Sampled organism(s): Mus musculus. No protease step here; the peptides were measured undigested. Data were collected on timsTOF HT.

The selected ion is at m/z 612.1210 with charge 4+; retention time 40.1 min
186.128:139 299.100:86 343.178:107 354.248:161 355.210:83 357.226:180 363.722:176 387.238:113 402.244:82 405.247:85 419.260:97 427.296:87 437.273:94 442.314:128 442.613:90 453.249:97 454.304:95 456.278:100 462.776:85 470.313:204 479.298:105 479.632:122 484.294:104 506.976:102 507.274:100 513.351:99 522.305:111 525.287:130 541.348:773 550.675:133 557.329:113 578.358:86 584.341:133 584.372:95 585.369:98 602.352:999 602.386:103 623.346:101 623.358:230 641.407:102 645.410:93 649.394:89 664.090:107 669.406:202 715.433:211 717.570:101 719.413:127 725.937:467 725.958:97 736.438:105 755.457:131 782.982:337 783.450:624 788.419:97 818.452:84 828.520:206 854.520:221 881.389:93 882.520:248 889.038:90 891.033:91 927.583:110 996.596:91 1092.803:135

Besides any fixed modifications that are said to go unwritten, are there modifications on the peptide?
No, none to report.

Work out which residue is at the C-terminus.
Glutamate (E)

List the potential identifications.
- RVTIAQGGVLPNIQAVLLPKKTE: 0.99

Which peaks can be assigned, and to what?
{"354.248": "internal PKK", "357.226": "b3", "363.722": "b7(2+)", "442.314": "a4", "453.249": "internal PNIQ", "470.313": "b4", "484.294": "y13(3+)", "513.351": "a5", "541.348": "b5", "584.341": "y5-18", "602.352": "y5", "641.407": "a6", "669.406": "b6", "715.433": "y6", "725.937": "y13(2+)", "755.457": "a8", "783.450": "b8", "828.520": "y7", "854.520": "a9", "882.520": "b9", "889.038": "y17(2+)", "927.583": "y8"}

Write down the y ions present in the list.
y5, y6, y7, y8, y13 and y17.